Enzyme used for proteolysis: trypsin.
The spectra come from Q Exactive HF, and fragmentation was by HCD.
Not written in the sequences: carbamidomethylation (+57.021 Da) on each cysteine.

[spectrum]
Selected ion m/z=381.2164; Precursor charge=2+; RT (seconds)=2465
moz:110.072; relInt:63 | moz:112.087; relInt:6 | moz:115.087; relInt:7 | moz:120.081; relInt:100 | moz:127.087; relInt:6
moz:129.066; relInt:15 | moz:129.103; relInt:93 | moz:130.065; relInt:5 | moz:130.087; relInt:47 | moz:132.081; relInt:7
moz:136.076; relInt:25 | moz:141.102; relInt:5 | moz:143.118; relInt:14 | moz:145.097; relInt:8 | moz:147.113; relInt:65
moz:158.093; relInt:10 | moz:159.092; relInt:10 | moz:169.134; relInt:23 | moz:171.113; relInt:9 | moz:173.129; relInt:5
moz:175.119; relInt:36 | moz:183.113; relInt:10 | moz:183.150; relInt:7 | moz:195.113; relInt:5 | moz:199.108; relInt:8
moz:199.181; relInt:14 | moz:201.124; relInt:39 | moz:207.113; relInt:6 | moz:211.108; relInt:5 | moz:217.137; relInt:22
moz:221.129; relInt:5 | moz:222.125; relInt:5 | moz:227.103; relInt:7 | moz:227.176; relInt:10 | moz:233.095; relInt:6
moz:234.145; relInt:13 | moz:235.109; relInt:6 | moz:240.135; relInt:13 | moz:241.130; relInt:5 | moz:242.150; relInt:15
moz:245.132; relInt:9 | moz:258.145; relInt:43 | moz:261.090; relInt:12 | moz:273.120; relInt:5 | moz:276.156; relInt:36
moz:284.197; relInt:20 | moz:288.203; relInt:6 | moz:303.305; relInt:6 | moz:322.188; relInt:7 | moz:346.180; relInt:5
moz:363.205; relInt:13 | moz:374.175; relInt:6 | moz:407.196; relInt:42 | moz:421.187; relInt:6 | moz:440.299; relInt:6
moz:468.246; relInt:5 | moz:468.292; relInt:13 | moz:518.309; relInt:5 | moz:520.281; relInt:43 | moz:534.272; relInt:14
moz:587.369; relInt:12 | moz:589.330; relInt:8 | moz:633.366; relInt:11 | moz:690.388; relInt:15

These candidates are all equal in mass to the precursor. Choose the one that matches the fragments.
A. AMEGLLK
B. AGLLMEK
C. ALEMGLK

B. Matching the b and y ions to the spectrum gives 2 for A, 8 for B and 2 for C.

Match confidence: very strong
Peak identities:
y1-H2O 129.103
y1 147.113
y1-NH3 130.087
y4 520.281
y2-H2O 258.145
y3 407.196
y2 276.156
int(GLL) 284.197
b2 129.066
y6 690.388
b3 242.150
y5 633.366
int(LME) 374.175